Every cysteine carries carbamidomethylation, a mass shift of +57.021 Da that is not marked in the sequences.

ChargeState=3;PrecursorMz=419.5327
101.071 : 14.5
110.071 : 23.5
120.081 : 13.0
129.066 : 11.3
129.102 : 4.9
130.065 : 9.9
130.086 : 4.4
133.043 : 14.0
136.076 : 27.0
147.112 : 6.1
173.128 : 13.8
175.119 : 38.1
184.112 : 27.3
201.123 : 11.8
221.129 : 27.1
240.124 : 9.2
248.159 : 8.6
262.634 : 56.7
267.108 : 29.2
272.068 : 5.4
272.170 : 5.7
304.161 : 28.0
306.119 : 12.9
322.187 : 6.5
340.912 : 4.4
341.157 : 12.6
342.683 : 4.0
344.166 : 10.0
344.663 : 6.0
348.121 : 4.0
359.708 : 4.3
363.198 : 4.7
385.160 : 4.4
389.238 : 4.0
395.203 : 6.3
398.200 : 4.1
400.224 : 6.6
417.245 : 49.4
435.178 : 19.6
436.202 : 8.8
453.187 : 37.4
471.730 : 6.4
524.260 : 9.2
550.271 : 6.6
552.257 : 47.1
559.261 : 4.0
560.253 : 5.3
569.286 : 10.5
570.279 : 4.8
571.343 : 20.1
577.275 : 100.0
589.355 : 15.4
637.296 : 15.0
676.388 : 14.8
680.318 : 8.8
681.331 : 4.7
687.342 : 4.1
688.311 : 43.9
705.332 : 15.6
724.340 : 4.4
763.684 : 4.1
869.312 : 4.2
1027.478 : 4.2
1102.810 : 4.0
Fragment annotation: 175.119 is y1 +R; 304.161 is y2 +E; 417.245 is y3 +L; 577.275 is y4 +C; 705.332 is y5 +Q; 267.108 is b2 +HE; 453.187 is b3 +W; 552.257 is b4 +V; 680.318 is b5 +Q; 559.261 is y4-H2O; 560.253 is y4-NH3; 688.311 is y5-NH3; 344.166 is y5-H2O^2; 435.178 is b3-H2O; 524.260 is a4; 101.071 is Q immonium; 110.071 is H immonium; 133.043 is C(cam) immonium
Assignment: HEWVQCLER
Certainty: secure
Next best: none found
Monoisotopic mass: 1255.5768 Da; Backbone bonds with an ion: 7 of 8; Order not fixed by the main ion series: H1-E2

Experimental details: Sample conditions: run type: standard. The fragmentation method was HCD. The peptides are synthetic standards.